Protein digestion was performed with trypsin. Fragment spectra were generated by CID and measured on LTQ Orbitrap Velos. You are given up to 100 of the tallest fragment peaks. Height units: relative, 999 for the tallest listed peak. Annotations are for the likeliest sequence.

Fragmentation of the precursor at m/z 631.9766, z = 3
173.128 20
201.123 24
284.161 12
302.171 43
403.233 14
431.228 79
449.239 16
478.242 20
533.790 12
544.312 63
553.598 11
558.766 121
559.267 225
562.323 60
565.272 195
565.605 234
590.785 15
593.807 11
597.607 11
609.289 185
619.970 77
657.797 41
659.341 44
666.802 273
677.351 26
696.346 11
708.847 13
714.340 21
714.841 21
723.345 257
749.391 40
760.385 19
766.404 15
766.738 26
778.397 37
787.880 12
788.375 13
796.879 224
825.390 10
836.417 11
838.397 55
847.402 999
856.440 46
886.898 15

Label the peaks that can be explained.
y4 478.242 | y6 +AF 696.346 | y7 +E 825.390 | y10 2+ +PGH 558.766 | y11 2+ +T 609.289 | y12 2+ +D 666.802 | y13 2+ +L 723.345 | y14 2+ +F 796.879 | y15 2+ +T 847.402 | y15 3+ 565.272 | b2 +SI 201.123 | b3 +T 302.171 | b4 +F 449.239 | b5 +L 562.323 | b6 +D 677.351 | b7 +T 778.397 | b13 2+ 708.847 | y12-H2O 2+ 657.797 | y13-H2O 2+ 714.340 | y14-H2O 2+ 787.880 | y15-H2O 2+ 838.397 | b3-H2O 284.161 | b4-H2O 431.228 | b5-H2O 544.312 | b6-H2O 659.341 | b7-H2O 760.385 | b11-H2O 2+ 590.785 | a2 173.128 | y15 3+ iso1 565.605 | y13-H2O 2+ iso1 714.841 | y14-H2O 2+ iso1 788.375

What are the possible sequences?
#1 SITFLDTPGHEAFTAMR | high